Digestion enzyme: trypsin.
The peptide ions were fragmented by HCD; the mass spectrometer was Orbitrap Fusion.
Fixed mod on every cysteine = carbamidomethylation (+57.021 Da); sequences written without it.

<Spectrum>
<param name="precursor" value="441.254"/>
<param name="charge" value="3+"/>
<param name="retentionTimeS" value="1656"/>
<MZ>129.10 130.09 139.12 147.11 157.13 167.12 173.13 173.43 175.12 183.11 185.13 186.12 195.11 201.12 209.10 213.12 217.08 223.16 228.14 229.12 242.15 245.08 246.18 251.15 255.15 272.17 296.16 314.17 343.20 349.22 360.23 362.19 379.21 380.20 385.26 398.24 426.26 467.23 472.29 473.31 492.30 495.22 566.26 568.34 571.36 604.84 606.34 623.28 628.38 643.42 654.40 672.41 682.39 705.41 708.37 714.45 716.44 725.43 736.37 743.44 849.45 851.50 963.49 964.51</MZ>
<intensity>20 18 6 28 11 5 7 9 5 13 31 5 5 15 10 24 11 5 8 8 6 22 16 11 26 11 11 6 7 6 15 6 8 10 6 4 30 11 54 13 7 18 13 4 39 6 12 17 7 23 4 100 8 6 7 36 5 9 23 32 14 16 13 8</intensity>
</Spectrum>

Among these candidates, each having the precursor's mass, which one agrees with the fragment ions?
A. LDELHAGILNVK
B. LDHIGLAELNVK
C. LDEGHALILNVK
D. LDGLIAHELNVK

A - LDELHAGILNVK. Series b and y, matched ions: 12 for A, 7 for B, 9 for C and 7 for D.

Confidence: almost certain
Fragment assignments: 129.10 y1-H2O, 130.09 y1-NH3, 147.11 y1, 201.12 a2, 229.12 b2, 242.15 int AGI, 246.18 y2, 343.20 y3-NH3, 360.23 y3, 379.21 int LHAG, 398.24 int GILN, 426.26 y8(2+), 473.31 y4, 495.22 int DELH, 604.84 y11(2+), 643.42 y6, 708.37 a7, 714.45 y7, 736.37 b7, 849.45 b8, 851.50 y8